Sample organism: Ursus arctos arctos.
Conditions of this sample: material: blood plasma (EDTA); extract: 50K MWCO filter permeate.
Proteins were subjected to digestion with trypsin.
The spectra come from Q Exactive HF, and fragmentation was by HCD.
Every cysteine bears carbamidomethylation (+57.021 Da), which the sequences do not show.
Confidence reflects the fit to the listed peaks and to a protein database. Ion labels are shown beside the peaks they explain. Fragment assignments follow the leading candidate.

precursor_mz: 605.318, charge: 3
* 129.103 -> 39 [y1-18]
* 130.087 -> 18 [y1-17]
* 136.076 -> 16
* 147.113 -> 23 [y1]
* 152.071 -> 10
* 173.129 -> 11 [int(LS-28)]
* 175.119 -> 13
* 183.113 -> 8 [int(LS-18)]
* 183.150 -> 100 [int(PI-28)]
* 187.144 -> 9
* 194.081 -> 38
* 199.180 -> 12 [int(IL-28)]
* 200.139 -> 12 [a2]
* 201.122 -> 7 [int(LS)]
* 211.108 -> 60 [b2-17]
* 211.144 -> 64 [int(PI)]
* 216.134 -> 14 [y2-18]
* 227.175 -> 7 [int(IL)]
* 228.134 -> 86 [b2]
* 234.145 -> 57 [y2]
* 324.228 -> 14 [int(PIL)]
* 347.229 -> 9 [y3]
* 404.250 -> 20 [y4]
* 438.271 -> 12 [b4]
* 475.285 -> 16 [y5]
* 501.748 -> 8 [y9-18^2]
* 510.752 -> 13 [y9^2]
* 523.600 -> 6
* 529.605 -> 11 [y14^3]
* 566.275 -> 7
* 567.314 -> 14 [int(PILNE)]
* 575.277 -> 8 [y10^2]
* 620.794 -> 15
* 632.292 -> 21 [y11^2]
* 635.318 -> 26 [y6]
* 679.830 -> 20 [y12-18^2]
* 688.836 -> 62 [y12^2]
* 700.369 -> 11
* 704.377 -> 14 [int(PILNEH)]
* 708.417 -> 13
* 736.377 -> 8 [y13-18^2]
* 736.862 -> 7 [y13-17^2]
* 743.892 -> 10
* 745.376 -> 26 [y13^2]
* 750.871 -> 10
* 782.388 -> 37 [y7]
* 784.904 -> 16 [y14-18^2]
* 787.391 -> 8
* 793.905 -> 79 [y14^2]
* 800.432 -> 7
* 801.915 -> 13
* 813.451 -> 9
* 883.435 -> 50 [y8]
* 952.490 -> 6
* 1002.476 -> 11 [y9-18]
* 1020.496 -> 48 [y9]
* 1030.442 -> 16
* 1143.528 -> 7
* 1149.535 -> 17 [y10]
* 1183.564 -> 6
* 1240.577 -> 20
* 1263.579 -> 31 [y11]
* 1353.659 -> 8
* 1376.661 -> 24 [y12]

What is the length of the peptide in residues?
Number of residues: 16.

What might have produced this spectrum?
  VQPILNEHTFCAGLSK	highly likely